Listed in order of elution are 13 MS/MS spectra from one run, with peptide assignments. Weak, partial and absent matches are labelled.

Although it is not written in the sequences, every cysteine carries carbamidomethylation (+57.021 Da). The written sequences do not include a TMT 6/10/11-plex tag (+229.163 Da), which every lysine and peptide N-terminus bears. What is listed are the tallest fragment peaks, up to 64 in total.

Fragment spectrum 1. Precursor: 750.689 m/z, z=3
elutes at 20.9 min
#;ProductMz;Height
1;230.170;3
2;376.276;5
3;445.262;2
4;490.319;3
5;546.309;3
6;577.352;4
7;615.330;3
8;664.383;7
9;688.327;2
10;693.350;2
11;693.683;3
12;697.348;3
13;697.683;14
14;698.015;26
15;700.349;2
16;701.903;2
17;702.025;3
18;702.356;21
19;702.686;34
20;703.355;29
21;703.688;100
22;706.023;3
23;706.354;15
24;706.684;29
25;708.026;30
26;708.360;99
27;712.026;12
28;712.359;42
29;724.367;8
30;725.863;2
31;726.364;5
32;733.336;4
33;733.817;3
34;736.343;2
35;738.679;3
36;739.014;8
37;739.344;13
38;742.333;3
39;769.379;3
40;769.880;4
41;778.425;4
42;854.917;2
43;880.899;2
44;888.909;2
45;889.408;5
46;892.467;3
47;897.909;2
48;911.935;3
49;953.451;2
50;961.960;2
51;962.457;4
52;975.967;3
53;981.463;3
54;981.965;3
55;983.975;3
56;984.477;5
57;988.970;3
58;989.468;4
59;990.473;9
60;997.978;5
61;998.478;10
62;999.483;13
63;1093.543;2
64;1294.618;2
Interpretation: TNTS[+79.9663]SRNSSNNNSSNK
Estimated confidence: likely
Next best: TNTSS[+79.9663]RNSSNNNSSNK (long shot)
Too few site-determining ions to place the modification firmly.
Identified fragments under the best match: 376.276 is y1 | 490.319 is y2 | 577.352 is y3 | 664.383 is y4 | 778.425 is y5 | 892.467 is y6 | 1093.543 is y8 | 1294.618 is y10 | 725.863 is y11 2+ | 769.379 is y12 2+ | 445.262 is b2 | 546.309 is b3 | 615.330 is b4-H3PO4 | 702.356 is b5-H3PO4 | 888.909 is b15-H3PO4 2+ | 230.170 is intact tag | 769.880 is y12 2+ isotope

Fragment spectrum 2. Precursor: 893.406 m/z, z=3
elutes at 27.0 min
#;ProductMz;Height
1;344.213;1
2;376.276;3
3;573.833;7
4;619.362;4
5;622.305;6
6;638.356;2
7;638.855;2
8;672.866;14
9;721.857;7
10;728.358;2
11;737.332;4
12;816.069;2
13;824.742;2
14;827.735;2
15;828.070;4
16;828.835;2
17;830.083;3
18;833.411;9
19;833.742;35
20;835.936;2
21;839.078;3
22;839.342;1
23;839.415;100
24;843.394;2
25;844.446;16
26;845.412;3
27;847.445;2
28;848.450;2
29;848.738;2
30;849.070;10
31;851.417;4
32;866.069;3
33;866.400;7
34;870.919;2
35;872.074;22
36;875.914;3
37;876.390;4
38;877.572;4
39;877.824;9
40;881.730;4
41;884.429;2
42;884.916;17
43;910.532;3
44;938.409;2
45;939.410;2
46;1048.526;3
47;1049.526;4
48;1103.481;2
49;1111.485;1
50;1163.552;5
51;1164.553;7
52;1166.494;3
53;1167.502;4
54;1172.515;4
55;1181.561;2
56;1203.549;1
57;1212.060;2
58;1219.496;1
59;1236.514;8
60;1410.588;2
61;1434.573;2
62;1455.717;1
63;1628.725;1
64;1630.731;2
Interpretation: NNSSNNM[+15.9949]NDS[+79.9663]EHVYTNRK
Estimated confidence: very likely
Identified fragments: 376.276 is y1 | 910.532 is y5 | 573.833 is y7 2+ | 638.356 is y8 2+ | 721.857 is y9 2+ | 344.213 is b1 | 1236.514 is b9 | 672.866 is y9-H3PO4 2+ | 728.358 is b5-H2O | 1103.481 is b8-H2O | 1172.515 is b9-CH4SO | 1219.496 is b9-NH3 | 1434.573 is b11-H3PO4 | 872.074 is precursor-CH4SO 3+ | 638.855 is y8 2+ isotope

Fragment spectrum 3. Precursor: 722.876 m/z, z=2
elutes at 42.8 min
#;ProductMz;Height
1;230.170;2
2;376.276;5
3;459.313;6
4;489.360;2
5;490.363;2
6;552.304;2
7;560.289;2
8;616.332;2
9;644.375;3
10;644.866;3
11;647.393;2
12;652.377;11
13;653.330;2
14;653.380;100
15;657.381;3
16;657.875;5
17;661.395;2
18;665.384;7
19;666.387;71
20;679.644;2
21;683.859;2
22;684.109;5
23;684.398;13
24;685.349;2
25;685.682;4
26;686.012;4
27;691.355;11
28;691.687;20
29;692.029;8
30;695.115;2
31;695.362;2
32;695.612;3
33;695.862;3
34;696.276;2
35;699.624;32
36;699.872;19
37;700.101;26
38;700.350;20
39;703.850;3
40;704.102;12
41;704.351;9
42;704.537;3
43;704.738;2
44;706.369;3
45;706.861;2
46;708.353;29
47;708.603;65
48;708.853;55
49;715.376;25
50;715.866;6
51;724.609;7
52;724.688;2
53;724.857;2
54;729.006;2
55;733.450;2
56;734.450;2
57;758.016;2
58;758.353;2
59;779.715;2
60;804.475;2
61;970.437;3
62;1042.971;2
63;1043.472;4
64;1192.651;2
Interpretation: TNTS[+79.9663]NELK
Estimated confidence: toss-up
Next best: TNT[+79.9663]SNELK (long shot); T[+79.9663]NTSNELK (long shot)
Too few site-determining ions to place the modification firmly.
Identified fragments under the best match: 376.276 is y1 | 489.360 is y2 | 696.276 is b4-NH3 | 230.170 is intact tag

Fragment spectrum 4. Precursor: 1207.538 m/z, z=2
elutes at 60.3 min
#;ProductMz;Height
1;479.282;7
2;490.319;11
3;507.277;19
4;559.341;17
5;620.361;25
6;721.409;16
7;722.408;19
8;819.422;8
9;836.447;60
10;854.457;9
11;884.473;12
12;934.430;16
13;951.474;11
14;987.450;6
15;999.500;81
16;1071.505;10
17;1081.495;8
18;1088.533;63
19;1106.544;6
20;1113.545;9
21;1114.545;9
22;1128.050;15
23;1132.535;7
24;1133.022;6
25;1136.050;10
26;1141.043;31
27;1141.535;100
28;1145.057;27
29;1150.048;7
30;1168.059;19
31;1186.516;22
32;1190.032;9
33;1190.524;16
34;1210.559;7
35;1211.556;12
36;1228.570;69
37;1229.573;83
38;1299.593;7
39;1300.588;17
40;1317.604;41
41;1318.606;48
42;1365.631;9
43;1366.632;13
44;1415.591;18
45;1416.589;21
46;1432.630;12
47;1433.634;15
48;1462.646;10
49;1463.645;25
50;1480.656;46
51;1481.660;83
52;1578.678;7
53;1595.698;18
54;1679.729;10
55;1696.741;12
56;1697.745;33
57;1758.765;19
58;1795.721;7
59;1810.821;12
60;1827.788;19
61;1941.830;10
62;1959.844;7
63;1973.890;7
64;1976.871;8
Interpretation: NYITYDNDHDNYS[+79.9663]NK
Estimated confidence: near certain
Identified fragments: 490.319 is y2 | 934.430 is y5 | 1186.516 is y7 | 1415.591 is y9 | 507.277 is b2 | 620.361 is b3 | 721.409 is b4 | 884.473 is b5 | 999.500 is b6 | 1113.545 is b7 | 1228.570 is b8 | 1365.631 is b9 | 1480.656 is b10 | 559.341 is y3-H3PO4 | 722.408 is y4-H3PO4 | 836.447 is y5-H3PO4 | 951.474 is y6-H3PO4 | 1088.533 is y7-H3PO4 | 1317.604 is y9-H3PO4 | 1432.630 is y10-H3PO4 | 1595.698 is y11-H3PO4 | 1696.741 is y12-H3PO4 | 1210.559 is b8-H2O | 1462.646 is b10-H2O | 479.282 is a2 | 1114.545 is b7 isotope | 1229.573 is b8 isotope | 1318.606 is y9-H3PO4 isotope | 1366.632 is b9 isotope | 1416.589 is y9 isotope | 1433.634 is y10-H3PO4 isotope

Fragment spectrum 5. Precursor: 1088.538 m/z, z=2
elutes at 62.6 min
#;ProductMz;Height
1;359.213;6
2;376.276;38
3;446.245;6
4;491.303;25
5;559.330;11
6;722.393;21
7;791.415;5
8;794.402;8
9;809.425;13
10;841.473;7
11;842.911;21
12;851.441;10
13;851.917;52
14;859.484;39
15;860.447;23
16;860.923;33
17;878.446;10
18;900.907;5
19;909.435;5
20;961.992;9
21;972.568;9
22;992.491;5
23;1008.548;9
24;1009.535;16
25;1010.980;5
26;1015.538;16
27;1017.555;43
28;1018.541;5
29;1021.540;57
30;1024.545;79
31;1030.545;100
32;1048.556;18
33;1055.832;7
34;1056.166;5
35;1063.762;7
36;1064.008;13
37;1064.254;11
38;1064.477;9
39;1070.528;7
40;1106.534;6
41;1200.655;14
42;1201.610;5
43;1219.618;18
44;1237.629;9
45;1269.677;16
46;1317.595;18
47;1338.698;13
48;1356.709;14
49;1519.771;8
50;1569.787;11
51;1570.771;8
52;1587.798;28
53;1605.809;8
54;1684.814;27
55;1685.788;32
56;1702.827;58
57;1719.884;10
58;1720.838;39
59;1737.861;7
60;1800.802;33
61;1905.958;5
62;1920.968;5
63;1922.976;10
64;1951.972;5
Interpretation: ESLYSS[+79.9663]NNLPRDDK
Estimated confidence: near certain
Identified fragments: 376.276 is y1 | 491.303 is y2 | 859.484 is y5 | 972.568 is y6 | 1200.655 is y8 | 909.435 is y13 2+ | 359.213 is b1 | 446.245 is b2 | 559.330 is b3 | 722.393 is b4 | 809.425 is b5 | 1317.595 is b9 | 1685.788 is b12 | 1800.802 is b13 | 900.907 is b13 2+ | 841.473 is y5-H2O | 1269.677 is y9-H3PO4 | 1356.709 is y10-H3PO4 | 1519.771 is y11-H3PO4 | 1719.884 is y13-H3PO4 | 860.447 is y13-H3PO4 2+ | 791.415 is b5-H2O | 878.446 is b6-H3PO4 | 992.491 is b7-H3PO4 | 1106.534 is b8-H3PO4 | 1219.618 is b9-H3PO4 | 1587.798 is b12-H3PO4 | 794.402 is b12-H3PO4 2+ | 1702.827 is b13-H3PO4 | 851.917 is b13-H3PO4 2+

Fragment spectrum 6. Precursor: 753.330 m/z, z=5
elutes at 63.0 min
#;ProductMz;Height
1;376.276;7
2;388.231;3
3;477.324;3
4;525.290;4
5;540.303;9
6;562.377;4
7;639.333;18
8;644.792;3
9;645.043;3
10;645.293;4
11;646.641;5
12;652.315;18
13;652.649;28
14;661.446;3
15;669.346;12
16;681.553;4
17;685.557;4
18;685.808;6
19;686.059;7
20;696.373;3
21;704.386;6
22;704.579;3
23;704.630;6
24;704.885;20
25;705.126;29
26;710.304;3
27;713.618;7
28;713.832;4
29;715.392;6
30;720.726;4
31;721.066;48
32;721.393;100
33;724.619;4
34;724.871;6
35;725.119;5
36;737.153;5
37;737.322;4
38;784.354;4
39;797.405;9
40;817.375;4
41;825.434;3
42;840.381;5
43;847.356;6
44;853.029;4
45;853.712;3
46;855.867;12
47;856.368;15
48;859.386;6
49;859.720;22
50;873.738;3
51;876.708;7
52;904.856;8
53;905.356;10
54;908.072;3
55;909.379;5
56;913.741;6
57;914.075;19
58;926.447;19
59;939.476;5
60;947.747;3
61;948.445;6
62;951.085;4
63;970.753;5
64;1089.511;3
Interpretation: YFEQEYGS[+79.9663]DQHDQRNNSMDAVNSVNHVNR
Estimated confidence: likely
Next best: YFEQEYGSDQHDQRNNS[+79.9663]MDAVNSVNHVNR (long shot)
Too few site-determining ions to place the modification firmly.
Identified fragments under the best match: 388.231 is y3 | 525.290 is y4 | 639.333 is y5 | 825.434 is y7 | 939.476 is y8 | 652.315 is y17 3+ | 817.375 is y21 3+ | 540.303 is b2 | 669.346 is b3 | 797.405 is b4 | 926.447 is b5 | 1089.511 is b6 | 904.856 is b12 2+ | 855.867 is b12-H3PO4 2+ | 652.649 is y17 3+ isotope | 856.368 is b12-H3PO4 2+ isotope | 905.356 is b12 2+ isotope

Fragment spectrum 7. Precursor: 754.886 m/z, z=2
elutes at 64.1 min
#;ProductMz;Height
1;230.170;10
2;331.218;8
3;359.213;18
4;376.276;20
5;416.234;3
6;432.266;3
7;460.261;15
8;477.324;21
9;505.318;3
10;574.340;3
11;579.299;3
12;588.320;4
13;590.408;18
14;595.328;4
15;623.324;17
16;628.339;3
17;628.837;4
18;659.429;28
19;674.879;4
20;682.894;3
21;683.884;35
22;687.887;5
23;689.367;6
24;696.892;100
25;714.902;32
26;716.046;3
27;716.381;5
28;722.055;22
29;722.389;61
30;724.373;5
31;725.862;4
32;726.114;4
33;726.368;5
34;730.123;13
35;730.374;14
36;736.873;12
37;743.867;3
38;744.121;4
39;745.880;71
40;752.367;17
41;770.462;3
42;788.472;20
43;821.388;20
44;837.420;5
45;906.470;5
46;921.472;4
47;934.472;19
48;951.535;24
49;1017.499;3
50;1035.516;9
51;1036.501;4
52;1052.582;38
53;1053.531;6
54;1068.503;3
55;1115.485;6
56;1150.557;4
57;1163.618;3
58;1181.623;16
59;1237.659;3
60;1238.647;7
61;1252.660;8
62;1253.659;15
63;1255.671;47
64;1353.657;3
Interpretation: ETYES[+79.9663]ITK
Estimated confidence: near certain
Identified fragments: 376.276 is y1 | 477.324 is y2 | 590.408 is y3 | 1150.557 is y7 | 359.213 is b1 | 460.261 is b2 | 623.324 is b3 | 752.367 is b4 | 659.429 is y4-H3PO4 | 788.472 is y5-H3PO4 | 951.535 is y6-H3PO4 | 1052.582 is y7-H3PO4 | 821.388 is b5-H3PO4 | 934.472 is b6-H3PO4 | 1035.516 is b7-H3PO4 | 1115.485 is b7-H2O | 331.218 is a1 | 432.266 is a2 | 595.328 is a3 | 724.373 is a4 | 745.880 is precursor-H2O 2+ | 230.170 is intact tag

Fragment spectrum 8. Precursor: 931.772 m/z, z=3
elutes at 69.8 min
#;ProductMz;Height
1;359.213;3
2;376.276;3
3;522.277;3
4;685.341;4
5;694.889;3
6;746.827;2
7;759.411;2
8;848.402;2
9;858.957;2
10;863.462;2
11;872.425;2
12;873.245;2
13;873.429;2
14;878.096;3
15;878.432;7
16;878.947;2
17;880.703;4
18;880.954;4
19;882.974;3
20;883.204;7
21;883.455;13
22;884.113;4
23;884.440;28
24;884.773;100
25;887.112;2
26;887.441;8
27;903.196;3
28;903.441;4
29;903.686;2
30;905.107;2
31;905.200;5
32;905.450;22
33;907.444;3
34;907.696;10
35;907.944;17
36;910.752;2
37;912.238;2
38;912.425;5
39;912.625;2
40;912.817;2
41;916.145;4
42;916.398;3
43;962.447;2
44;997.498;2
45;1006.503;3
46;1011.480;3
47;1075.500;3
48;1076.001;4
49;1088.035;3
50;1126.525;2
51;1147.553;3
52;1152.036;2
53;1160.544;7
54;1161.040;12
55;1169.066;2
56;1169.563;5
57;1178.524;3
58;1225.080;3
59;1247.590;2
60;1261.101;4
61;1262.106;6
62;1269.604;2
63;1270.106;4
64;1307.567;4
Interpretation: EYYYNSEENATTLGRETS[+79.9663]K
Estimated confidence: toss-up
Next best: EYYYNSEENATTLGRET[+79.9663]SK (long shot); EYYYNSEENATT[+79.9663]LGRETSK (long shot)
Too few site-determining ions to place the modification firmly.
Identified fragments under the best match: 376.276 is y1 | 359.213 is b1 | 522.277 is b2 | 685.341 is b3 | 848.402 is b4 | 962.447 is b5 | 1178.524 is b7 | 1307.567 is b8 | 1075.500 is b16 2+ | 694.889 is y11-H3PO4 2+ | 759.411 is y12-H3PO4 2+ | 1169.066 is y18-H3PO4 2+ | 1160.544 is b18-H3PO4 2+ | 1076.001 is b16 2+ isotope | 1161.040 is b18-H3PO4 2+ isotope | 1169.563 is y18-H3PO4 2+ isotope

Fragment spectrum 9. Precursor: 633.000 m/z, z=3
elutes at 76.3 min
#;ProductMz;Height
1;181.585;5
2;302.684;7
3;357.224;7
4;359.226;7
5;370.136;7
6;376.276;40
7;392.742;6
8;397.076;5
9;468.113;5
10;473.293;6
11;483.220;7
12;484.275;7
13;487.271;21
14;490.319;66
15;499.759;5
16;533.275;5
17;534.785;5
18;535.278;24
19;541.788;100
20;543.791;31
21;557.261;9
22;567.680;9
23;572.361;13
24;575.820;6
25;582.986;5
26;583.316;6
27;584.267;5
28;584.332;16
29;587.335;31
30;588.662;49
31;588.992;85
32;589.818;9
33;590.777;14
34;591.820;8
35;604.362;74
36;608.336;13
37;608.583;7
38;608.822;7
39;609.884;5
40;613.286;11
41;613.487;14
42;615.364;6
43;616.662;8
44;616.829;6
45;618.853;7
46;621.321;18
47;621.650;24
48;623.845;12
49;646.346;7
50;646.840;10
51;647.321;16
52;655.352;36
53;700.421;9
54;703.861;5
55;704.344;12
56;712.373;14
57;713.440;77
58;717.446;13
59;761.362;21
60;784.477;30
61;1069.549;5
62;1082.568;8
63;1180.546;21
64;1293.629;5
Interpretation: EQIIAS[+79.9663]NDLNNK
Estimated confidence: near certain
Identified fragments: 376.276 is y1 | 490.319 is y2 | 604.362 is y3 | 302.684 is y3 2+ | 717.446 is y4 | 359.226 is y4 2+ | 557.261 is y7 2+ | 487.271 is b2 | 713.440 is b4 | 784.477 is b5 | 1180.546 is b8 | 1293.629 is b9 | 473.293 is y2-NH3 | 587.335 is y3-NH3 | 700.421 is y4-NH3 | 543.791 is y8-H3PO4 2+ | 584.267 is y8-NH3 2+ | 1082.568 is b8-H3PO4 | 572.361 is a3 | 397.076 is int. S[+79.9663]ND | 468.113 is int. AS[+79.9663]ND

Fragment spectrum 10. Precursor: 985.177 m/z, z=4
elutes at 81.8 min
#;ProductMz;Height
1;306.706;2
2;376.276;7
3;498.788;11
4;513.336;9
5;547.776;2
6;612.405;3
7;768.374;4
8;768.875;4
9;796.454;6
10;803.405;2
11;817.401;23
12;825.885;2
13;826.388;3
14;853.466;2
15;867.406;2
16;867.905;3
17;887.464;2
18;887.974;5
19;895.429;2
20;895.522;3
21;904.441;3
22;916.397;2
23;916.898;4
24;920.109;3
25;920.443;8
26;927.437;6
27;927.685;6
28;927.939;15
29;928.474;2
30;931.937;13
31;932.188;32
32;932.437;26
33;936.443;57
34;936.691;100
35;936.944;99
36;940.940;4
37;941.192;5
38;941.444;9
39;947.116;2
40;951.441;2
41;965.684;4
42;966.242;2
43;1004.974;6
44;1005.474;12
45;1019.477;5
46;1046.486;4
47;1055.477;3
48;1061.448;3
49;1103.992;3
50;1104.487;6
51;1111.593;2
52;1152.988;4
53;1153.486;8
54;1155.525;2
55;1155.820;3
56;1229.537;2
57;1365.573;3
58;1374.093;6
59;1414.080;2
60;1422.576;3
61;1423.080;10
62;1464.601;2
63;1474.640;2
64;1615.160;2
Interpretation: CEYSYETNKPYDT[+79.9663]DTCYDTVS[+79.9663]DVHK
Estimated confidence: very likely
Next best: CEYSYETNKPYDT[+79.9663]DTCYDT[+79.9663]VSDVHK (long shot)
Too few site-determining ions to place the modification firmly.
Identified fragments under the best match: 376.276 is y1 | 513.336 is y2 | 612.405 is y3 | 306.706 is y3 2+ | 547.776 is y7 2+ | 1061.448 is b6 | 817.401 is b9 2+ | 1004.974 is b12 2+ | 1152.988 is b14 2+ | 1422.576 is b18 2+ | 796.454 is y5-H3PO4 | 895.522 is y6-H3PO4 | 498.788 is y7-H3PO4 2+ | 1111.593 is y8-H3PO4 | 768.374 is y11-H3PO4 2+ | 825.885 is y12-H3PO4 2+ | 916.397 is y13-H3PO4 2+ | 1046.486 is b13-H3PO4 2+ | 1464.601 is b19-NH3 2+ | 768.875 is y11-H3PO4 2+ isotope | 826.388 is y12-H3PO4 2+ isotope | 916.898 is y13-H3PO4 2+ isotope | 1005.474 is b12 2+ isotope | 1153.486 is b14 2+ isotope

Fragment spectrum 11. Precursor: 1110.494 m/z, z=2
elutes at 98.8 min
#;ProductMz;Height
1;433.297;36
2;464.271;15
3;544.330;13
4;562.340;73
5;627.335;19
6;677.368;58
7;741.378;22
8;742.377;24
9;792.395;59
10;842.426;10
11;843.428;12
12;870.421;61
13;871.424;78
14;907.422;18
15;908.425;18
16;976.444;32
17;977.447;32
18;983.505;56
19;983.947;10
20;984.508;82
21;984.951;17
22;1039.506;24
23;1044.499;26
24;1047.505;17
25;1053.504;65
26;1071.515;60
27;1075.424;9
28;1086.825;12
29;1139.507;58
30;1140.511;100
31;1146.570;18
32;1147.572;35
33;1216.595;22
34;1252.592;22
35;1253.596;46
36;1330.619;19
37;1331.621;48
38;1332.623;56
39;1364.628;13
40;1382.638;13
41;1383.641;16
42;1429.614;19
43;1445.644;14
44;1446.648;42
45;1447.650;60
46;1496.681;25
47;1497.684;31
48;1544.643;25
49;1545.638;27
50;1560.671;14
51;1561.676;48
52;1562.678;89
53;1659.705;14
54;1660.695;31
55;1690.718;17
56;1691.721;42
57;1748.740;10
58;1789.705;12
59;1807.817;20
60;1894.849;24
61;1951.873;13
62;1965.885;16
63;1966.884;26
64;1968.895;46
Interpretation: SFYNEIYS[+79.9663]DDDEGK
Estimated confidence: near certain
Identified fragments: 433.297 is y2 | 562.340 is y3 | 677.368 is y4 | 792.395 is y5 | 907.422 is y6 | 464.271 is b2 | 627.335 is b3 | 741.378 is b4 | 870.421 is b5 | 983.505 is b6 | 1146.570 is b7 | 544.330 is y3-H2O | 976.444 is y7-H3PO4 | 1139.507 is y8-H3PO4 | 1252.592 is y9-H3PO4 | 1330.619 is b9-H3PO4 | 1445.644 is b10-H3PO4 | 1560.671 is b11-H3PO4 | 842.426 is a5 | 908.425 is y6 isotope | 977.447 is y7-H3PO4 isotope

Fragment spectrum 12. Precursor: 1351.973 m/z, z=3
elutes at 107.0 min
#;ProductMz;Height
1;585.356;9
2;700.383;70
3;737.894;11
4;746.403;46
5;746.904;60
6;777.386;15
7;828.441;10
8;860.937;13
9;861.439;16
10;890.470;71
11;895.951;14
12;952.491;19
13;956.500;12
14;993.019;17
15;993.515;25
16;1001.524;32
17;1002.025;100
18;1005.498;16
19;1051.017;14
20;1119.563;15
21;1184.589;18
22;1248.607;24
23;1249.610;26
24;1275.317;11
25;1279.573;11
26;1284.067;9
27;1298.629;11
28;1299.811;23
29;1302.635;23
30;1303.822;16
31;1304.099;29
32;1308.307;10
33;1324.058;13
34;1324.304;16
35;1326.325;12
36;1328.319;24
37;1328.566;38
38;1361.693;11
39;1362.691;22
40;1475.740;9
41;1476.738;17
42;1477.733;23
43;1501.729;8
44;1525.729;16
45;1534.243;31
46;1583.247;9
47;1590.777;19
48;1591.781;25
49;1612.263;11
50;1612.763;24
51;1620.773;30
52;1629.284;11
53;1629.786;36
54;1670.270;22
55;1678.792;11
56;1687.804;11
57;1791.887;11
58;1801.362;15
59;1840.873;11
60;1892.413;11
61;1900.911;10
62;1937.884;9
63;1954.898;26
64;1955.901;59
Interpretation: QNIDQQYEINNSYDVIS[+79.9663]NDKEDISNNLSSR
Estimated confidence: very likely
Identified fragments: 777.386 is y7 | 890.470 is y8 | 1005.498 is y9 | 746.403 is y11 2+ | 860.937 is y13 2+ | 585.356 is b3 | 700.383 is b4 | 828.441 is b5 | 956.500 is b6 | 1119.563 is b7 | 1248.607 is b8 | 1361.693 is b9 | 1475.740 is b10 | 1954.898 is b14 | 737.894 is y11-NH3 2+ | 1001.524 is y16-H3PO4 2+ | 1937.884 is b14-NH3 | 746.904 is y11 2+ isotope | 861.439 is y13 2+ isotope | 1249.610 is b8 isotope | 1955.901 is b14 isotope

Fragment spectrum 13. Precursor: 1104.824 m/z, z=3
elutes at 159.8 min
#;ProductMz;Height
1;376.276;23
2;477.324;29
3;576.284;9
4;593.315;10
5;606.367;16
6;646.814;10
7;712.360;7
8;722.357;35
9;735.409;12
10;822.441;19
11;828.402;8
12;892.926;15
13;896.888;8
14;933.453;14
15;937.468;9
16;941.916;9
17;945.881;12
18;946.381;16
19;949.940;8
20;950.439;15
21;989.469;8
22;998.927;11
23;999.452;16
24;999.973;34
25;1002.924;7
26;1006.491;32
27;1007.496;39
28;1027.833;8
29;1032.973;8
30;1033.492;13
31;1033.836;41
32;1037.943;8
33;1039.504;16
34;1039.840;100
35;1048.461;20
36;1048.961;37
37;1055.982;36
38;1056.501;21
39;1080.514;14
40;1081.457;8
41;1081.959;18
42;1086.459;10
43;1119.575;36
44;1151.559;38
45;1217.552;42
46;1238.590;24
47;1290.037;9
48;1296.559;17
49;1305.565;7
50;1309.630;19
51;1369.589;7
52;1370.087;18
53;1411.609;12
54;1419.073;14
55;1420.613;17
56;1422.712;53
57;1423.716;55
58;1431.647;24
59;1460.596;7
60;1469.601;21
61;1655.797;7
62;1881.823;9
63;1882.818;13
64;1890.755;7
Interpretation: FTDEPNFASAIS[+79.9663]YEDVLS[+79.9663]DSEETK
Estimated confidence: toss-up
Next best: FTDEPNFASAISY[+79.9663]EDVLS[+79.9663]DSEETK (toss-up)
Too few site-determining ions to place the modification firmly.
Identified fragments under the best match: 376.276 is y1 | 477.324 is y2 | 606.367 is y3 | 735.409 is y4 | 822.441 is y5 | 937.468 is y6 | 1217.552 is y8 | 1431.647 is y10 | 1890.755 is y13 | 945.881 is y13 2+ | 1037.943 is y15 2+ | 1081.457 is y16 2+ | 593.315 is b3 | 722.357 is b4 | 933.453 is b6 | 1080.514 is b7 | 1151.559 is b8 | 1238.590 is b9 | 1309.630 is b10 | 1422.712 is b11 | 1881.823 is b14 | 1006.491 is y7-H3PO4 | 1086.459 is y7-H2O | 1119.575 is y8-H3PO4 | 896.888 is y13-H3PO4 2+ | 946.381 is y13 2+ isotope | 1007.496 is y7-H3PO4 isotope | 1081.959 is y16 2+ isotope | 1423.716 is b11 isotope | 1882.818 is b14 isotope

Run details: Organism of origin: Plasmodium falciparum 3D7. Experimental condition: strain: 3D7 DiCre PP7-HA:loxP; material: schizonts (saponin-lysed parasite pellet); medium: RPMI 1640 with Albumax II in human erythrocytes; extract: SMOAC phosphopeptide enrichment, basic reversed-phase fractionation; tmt channels: vehicle (DMSO) vs rapamycin-induced PP7 disruption, 5 each; fraction: fraction 4. Proteolysis was carried out with trypsin. Instrument: Orbitrap Eclipse (fragmentation by CID).